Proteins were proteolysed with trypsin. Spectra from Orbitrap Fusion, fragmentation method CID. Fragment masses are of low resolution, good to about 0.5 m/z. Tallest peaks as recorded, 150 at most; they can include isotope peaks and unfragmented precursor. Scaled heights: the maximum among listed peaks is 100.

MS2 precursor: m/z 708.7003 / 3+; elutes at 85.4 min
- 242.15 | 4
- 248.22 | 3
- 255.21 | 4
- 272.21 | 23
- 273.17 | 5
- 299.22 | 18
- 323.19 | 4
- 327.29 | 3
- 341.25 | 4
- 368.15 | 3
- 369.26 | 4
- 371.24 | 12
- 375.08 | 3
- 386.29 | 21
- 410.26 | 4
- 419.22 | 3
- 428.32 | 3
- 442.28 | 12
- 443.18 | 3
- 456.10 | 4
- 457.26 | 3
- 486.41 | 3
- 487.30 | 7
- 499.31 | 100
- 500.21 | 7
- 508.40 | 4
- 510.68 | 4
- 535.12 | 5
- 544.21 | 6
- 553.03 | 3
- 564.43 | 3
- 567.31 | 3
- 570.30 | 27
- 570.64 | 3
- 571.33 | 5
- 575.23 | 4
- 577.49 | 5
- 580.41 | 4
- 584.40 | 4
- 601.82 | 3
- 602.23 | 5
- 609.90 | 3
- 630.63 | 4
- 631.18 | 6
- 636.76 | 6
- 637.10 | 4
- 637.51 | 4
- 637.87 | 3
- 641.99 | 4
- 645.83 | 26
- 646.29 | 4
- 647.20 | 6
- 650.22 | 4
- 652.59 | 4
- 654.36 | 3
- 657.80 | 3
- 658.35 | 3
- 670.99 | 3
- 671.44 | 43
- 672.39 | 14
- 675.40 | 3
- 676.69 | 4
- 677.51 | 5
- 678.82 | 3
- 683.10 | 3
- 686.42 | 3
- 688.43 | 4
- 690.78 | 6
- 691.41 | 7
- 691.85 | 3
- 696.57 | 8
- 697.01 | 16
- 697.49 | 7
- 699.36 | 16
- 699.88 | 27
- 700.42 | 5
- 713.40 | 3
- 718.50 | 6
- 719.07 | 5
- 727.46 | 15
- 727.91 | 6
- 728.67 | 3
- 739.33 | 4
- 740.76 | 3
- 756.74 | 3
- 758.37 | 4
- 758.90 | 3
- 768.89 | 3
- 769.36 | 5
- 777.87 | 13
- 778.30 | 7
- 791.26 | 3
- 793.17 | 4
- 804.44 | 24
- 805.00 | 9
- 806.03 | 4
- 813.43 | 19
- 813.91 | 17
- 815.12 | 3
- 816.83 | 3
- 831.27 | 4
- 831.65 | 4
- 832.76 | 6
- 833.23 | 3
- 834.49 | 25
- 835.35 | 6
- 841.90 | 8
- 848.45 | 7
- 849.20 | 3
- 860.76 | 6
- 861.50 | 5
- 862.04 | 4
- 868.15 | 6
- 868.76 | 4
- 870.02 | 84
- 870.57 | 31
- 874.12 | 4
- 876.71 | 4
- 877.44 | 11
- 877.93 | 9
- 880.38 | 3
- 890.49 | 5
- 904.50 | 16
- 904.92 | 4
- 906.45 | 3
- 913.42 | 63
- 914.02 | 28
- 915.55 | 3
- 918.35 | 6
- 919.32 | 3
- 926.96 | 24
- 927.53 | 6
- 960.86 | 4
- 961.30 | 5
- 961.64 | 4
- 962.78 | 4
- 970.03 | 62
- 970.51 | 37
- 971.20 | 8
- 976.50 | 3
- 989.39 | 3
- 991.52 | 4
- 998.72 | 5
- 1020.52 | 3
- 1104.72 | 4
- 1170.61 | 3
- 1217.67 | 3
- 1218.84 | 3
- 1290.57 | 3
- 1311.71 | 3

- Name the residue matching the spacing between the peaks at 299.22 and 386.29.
  Peak-to-peak difference 87.07; matches serine (S), residue mass 87.03.

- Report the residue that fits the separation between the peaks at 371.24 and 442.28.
  A residue mass of 71.04, that of alanine (A), matches the observed gap of 71.04.

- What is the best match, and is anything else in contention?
  GQLSPGSVHGALWYTAGAVPR
Chance of being right: 99%

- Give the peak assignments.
  m/z 499.31: y5
m/z 870.02: y17(2+)
m/z 913.42: y18(2+)
m/z 970.03: y19(2+)
m/z 671.44: y7
m/z 570.30: y6
m/z 699.88: y13(2+)
m/z 645.83: b13(2+)
m/z 834.49: y8
m/z 804.44: b16-18(2+)
m/z 926.96: b19(2+)
m/z 272.21: y2
m/z 386.29: b4
m/z 813.43: b16(2+)
m/z 299.22: b3
m/z 904.50: y18-18(2+)
m/z 727.46: b14(2+)
m/z 672.39: y7 13C
m/z 777.87: b15(2+)
m/z 442.28: y4
m/z 371.24: y3
m/z 877.44: b18(2+)
m/z 500.21: y5 13C
m/z 835.35: y8 13C
m/z 991.52: b11
m/z 1020.52: y9
m/z 443.18: y4 13C

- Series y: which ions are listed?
  y2, y3, y4, y5, y6, y7, y8, y9, y13, y17, y18 and y19.

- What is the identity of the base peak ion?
  At m/z 499.31 the ion is y5, which denotes the last 5 residues (GAVPR), charge 1+.

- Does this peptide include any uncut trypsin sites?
  None.

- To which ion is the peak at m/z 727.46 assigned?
  m/z 727.46: b14(2+), the first 14 residues (GQLSPGSVHGALWY), charge 2+.